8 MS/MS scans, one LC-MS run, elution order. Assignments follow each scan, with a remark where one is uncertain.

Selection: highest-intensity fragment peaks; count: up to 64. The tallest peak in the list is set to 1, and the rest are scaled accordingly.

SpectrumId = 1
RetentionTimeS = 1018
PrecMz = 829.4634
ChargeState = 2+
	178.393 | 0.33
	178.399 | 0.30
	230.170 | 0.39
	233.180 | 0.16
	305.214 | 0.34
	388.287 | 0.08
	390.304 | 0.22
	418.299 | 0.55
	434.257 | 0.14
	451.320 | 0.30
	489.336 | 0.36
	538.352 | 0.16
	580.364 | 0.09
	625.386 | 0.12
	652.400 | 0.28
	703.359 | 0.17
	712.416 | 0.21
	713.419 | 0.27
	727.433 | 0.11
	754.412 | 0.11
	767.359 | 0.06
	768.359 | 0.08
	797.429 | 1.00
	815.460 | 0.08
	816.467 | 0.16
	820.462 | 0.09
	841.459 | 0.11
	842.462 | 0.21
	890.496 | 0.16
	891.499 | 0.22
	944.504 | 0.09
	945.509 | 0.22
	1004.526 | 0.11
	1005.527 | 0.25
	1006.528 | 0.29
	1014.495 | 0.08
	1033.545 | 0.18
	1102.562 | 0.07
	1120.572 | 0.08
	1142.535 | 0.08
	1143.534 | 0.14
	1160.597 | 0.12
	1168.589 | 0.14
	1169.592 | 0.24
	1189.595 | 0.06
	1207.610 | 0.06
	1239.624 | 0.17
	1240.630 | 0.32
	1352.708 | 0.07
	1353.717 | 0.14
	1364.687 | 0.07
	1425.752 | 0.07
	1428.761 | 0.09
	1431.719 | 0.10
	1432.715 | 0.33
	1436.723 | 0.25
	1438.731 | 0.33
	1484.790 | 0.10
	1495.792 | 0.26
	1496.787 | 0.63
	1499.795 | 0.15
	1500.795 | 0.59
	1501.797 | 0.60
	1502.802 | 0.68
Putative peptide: (+304.21)-LAYYESSSK(+304.21) selected as M+2 (99%)
Formula: C63[13C]14H120N12[15N]4O23 | Organism: Saccharomyces cerevisiae
Labelled peaks: 305.21 = tag ion, 390.30 = a1, 418.30 = b1, 451.32 = y1, 489.34 = b2, 538.35 = y2, 625.39 = y3, 652.40 = b3, 712.42 = y4, 713.42 = y4 M+1, 815.46 = b4, 816.47 = b4 M+1, 841.46 = y5, 842.46 = y5 M+1, 944.50 = b5, 945.51 = b5 M+1, 1004.53 = y6, 1005.53 = y6 M+1, 1006.53 = y6 M+2

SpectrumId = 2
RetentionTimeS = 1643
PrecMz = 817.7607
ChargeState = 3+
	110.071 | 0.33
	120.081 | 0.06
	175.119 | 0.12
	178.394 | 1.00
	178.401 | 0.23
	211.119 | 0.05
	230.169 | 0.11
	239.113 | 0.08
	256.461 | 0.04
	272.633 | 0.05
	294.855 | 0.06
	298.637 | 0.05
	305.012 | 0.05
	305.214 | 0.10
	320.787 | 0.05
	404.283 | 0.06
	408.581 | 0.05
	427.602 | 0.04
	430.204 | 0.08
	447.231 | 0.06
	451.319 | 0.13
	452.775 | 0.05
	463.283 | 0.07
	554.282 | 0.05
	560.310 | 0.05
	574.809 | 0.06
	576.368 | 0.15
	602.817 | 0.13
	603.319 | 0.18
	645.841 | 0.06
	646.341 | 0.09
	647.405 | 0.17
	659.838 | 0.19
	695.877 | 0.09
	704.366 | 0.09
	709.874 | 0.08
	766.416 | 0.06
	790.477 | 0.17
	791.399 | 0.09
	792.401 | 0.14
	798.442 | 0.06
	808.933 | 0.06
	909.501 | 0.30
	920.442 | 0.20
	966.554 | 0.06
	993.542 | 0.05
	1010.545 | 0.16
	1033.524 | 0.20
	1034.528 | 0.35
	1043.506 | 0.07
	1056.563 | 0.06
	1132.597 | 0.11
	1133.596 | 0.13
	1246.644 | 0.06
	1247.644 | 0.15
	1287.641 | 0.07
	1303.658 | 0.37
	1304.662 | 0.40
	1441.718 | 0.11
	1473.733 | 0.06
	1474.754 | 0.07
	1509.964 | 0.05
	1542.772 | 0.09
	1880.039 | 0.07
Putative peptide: (+304.21)-GTIAFDTHGNVIESTGVGSQR selected as M+1 (99%)
Formula: C98[13C]7H169N29[15N]2O36 | Organism: Saccharomyces cerevisiae
Labelled peaks: 110.07 = immonium H, 120.08 = immonium F, 175.12 = y1, 305.21 = tag ion, 430.20 = y4-NH3, 447.23 = y4, 463.28 = b2, 576.37 = b3, 602.82 = b9^2, 603.32 = y6, 647.41 = b4, 659.84 = b10^2, 704.37 = y7, 791.40 = y8, 792.40 = y8 M+1, 909.50 = b6, 920.44 = y9, 1010.55 = b7, 1033.52 = y10, 1034.53 = y10 M+1, 1132.60 = y11, 1133.60 = y11 M+1, 1246.64 = y12, 1247.64 = y12 M+1, 1303.66 = y13, 1304.66 = y13 M+1

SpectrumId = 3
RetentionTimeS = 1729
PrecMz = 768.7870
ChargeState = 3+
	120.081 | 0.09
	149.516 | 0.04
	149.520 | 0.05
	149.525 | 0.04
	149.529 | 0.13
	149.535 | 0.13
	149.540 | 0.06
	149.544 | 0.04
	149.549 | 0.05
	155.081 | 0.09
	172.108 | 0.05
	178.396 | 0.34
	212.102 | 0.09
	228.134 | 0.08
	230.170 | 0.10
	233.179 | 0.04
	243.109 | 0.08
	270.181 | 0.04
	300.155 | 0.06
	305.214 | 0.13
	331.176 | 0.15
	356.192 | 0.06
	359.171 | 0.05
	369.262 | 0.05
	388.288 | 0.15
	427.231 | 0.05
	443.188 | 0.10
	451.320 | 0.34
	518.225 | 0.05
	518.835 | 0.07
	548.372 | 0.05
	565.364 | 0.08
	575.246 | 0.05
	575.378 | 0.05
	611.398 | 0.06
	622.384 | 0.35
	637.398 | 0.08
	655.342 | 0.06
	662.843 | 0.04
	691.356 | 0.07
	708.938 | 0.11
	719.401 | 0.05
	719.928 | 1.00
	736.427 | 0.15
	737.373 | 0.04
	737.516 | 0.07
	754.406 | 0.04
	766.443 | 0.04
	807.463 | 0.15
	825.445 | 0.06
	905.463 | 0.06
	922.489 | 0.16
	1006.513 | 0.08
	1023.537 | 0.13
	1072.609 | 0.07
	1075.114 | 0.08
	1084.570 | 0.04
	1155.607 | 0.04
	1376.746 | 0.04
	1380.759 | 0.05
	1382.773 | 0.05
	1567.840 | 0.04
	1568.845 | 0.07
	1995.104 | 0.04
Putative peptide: (+304.21)-K(+304.21)PTTLATTDEWK(+304.21) selected as M+1 (85%)
Formula: C86[13C]21H174N18[15N]6O30 | Organism: Saccharomyces cerevisiae
Labelled peaks: 305.21 = tag ion, 369.26 = b1^2, 451.32 = y1, 518.84 = b4^2, 575.38 = b5^2, 637.40 = y2, 737.52 = b1, 766.44 = y3

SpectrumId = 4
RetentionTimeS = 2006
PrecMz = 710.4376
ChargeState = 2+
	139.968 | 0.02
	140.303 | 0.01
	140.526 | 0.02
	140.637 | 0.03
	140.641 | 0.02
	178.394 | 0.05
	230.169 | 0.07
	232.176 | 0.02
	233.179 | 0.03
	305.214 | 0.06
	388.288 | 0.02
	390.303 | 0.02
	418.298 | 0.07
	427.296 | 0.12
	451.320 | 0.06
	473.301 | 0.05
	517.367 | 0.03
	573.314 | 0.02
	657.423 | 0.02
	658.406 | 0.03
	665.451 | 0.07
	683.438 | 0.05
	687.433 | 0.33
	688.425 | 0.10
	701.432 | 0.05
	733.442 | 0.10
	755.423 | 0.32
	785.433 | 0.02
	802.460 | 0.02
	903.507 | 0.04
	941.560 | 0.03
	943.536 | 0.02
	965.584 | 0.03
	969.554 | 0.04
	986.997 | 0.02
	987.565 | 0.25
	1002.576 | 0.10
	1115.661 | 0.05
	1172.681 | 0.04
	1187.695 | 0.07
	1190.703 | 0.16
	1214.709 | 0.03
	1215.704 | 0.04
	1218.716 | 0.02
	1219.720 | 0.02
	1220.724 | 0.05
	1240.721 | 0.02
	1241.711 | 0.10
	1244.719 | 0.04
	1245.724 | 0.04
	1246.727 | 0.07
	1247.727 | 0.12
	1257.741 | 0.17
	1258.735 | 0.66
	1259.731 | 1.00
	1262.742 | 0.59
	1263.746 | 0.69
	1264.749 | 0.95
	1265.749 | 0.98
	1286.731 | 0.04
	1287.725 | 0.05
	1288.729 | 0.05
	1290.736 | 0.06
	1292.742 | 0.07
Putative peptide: (+304.21)-LVTDLTK(+304.21) plus a sodium ion in place of a proton (+21.982 Da), site not determined (40%)
Labelled peaks: 305.21 = tag ion, 390.30 = a1, 418.30 = b1, 451.32 = y1, 517.37 = b2, 665.45 = y3, 701.43 = precursor-H2O^2, 755.42 = b4, 785.43 = y4-NH3, 802.46 = y4, 903.51 = y5, 941.56 = a6, 969.55 = b6, 1002.58 = y6

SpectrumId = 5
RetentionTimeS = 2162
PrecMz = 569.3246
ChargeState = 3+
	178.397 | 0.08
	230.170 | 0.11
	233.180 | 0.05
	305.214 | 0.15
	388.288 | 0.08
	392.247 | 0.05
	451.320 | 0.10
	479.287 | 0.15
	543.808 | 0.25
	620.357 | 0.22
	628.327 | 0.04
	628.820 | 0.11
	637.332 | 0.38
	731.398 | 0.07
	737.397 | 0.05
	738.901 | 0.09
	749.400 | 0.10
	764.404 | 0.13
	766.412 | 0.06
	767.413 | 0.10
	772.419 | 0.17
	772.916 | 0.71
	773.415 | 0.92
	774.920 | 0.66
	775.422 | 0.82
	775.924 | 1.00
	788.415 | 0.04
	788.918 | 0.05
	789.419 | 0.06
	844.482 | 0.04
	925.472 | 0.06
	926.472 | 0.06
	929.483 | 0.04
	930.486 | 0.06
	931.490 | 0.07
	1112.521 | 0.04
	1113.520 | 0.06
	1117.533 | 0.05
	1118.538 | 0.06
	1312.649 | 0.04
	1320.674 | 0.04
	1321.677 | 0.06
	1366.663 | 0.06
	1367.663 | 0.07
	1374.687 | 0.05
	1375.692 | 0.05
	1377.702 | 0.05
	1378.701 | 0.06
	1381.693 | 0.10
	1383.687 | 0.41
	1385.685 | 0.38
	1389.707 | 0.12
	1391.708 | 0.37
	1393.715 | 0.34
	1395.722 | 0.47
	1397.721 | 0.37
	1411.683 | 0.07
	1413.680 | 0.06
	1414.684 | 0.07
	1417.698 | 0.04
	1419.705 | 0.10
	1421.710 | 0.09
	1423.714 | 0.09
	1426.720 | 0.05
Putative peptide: not identified

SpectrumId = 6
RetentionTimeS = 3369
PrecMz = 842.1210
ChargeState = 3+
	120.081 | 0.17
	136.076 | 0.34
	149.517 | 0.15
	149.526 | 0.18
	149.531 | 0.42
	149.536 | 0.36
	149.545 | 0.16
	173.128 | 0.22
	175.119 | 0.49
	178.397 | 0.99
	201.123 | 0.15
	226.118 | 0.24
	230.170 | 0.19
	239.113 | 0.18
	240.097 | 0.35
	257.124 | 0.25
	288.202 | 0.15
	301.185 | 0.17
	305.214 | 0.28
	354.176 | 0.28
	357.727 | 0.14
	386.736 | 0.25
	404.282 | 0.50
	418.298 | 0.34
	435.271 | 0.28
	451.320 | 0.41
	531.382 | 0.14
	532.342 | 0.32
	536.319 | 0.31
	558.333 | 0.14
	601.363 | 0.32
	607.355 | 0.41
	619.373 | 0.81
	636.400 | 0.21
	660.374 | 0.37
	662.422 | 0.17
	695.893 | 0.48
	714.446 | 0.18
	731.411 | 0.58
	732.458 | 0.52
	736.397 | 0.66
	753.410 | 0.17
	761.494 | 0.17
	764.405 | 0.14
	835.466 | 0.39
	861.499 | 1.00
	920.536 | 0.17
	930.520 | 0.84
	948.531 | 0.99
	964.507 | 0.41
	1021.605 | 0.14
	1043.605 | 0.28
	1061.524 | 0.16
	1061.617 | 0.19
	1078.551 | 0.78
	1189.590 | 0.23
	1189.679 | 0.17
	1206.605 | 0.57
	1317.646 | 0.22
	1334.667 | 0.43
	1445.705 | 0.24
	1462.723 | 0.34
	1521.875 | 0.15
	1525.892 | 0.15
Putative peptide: (+304.21)-VQSLESIQQQNEVEATFLR selected as M+1 (99%)
Formula: C103[13C]7H180N28[15N]2O37 | Organism: Saccharomyces cerevisiae
Labelled peaks: 120.08 = immonium F, 173.13 = int SL-CO, 175.12 = y1, 201.12 = int SL, 257.12 = int QQ, 288.20 = y2, 305.21 = tag ion, 404.28 = b1, 435.27 = y3, 532.34 = b2, 536.32 = y4, 601.36 = b3-H2O, 607.36 = y5, 619.37 = b3, 714.45 = b4-H2O, 732.46 = b4, 736.40 = y6, 835.47 = y7, 861.50 = b5, 920.54 = a6, 930.52 = b6-H2O, 948.53 = b6, 964.51 = y8, 1043.61 = b7-H2O, 1061.52 = y9-NH3, 1061.62 = b7, 1078.55 = y9, 1189.59 = y10-NH3, 1189.68 = b8, 1206.61 = y10, 1317.65 = y11-NH3, 1334.67 = y11, 1445.71 = y12-NH3, 1462.72 = y12

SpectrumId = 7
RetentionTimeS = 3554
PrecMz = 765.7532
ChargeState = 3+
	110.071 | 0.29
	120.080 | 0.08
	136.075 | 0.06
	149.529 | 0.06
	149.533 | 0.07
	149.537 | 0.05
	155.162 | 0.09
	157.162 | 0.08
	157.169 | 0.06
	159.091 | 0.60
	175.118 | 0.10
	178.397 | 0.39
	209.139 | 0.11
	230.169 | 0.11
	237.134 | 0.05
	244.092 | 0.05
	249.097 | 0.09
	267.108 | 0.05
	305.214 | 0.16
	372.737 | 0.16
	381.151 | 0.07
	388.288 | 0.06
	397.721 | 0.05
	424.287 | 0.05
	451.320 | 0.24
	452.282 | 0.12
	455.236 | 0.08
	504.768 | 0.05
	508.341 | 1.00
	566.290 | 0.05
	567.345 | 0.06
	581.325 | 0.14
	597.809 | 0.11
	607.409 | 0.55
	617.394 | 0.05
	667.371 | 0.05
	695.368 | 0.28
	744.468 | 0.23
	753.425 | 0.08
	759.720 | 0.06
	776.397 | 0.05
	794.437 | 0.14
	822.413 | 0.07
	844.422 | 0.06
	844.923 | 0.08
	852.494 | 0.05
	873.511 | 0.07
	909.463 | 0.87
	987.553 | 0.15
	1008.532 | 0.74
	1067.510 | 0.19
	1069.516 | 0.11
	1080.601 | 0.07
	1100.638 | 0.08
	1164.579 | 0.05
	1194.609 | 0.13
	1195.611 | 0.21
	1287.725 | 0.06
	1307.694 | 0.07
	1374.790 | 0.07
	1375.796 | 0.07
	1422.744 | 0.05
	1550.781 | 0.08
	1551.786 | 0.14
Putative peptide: (+304.21)-FENVDVWLNEHVGK(+304.21) selected as M+1 (99%)
Formula: C93[13C]14H162N22[15N]4O29 | Organism: Saccharomyces cerevisiae
Labelled peaks: 110.07 = immonium H, 120.08 = immonium F, 159.09 = immonium W, 209.14 = int HV-CO, 237.13 = int HV, 244.09 = int EN, 249.10 = int EH-H2O, 267.11 = int EH, 305.21 = tag ion, 372.74 = y4^2, 381.15 = int NEH, 424.29 = a1, 451.32 = y1, 452.28 = b1, 508.34 = y2, 581.33 = b2, 607.41 = y3, 667.37 = a3, 695.37 = b3, 744.47 = y4, 794.44 = b4, 844.42 = b11^2, 844.92 = b11^2 M+1, 873.51 = y5, 909.46 = b5, 987.55 = y6, 1008.53 = b6, 1100.64 = y7, 1194.61 = b7, 1195.61 = b7 M+1, 1307.69 = b8, 1550.78 = b10, 1551.79 = b10 M+1

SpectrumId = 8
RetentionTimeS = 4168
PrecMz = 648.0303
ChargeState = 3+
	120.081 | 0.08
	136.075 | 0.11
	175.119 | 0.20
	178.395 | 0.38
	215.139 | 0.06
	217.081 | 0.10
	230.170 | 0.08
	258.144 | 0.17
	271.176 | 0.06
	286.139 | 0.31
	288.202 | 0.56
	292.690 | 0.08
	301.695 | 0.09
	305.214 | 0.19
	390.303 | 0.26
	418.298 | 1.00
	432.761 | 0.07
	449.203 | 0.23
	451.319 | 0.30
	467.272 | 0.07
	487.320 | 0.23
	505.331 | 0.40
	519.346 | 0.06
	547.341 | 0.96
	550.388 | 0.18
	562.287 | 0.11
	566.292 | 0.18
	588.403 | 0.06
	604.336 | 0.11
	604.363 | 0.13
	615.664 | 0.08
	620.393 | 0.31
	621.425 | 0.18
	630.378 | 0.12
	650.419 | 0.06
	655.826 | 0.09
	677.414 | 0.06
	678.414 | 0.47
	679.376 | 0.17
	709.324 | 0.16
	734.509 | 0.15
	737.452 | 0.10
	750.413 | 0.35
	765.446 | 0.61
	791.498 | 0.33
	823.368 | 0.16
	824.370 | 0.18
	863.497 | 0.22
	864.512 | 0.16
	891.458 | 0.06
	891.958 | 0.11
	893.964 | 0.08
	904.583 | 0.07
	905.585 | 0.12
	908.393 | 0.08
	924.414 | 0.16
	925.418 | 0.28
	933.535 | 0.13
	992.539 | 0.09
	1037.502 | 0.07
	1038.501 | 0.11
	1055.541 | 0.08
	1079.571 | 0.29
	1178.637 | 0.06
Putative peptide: (+304.21)-IPYILLTNGGGFSER selected as M+1 (99%)
Formula: C83[13C]7H142N20[15N]2O25 | Organism: Saccharomyces cerevisiae
Labelled peaks: 120.08 = immonium F, 136.08 = immonium Y, 175.12 = y1, 305.21 = tag ion, 390.30 = a1, 418.30 = b1, 650.42 = a3, 678.41 = b3, 709.32 = y7, 791.50 = b4, 823.37 = y8, 824.37 = y8 M+1, 904.58 = b5, 905.59 = b5 M+1, 924.41 = y9, 925.42 = y9 M+1, 1037.50 = y10, 1038.50 = y10 M+1

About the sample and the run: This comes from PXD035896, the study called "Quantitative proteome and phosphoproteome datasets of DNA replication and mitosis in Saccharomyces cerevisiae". Source species: Saccharomyces cerevisiae. Experimental condition: strain: W303; material: cells; genotype: wild type; medium: YEPD (yeast extract, peptone, glucose); method: TMT isobaric labelling. The protein sample was treated with trypsin for digestion. Fragmentation: HCD.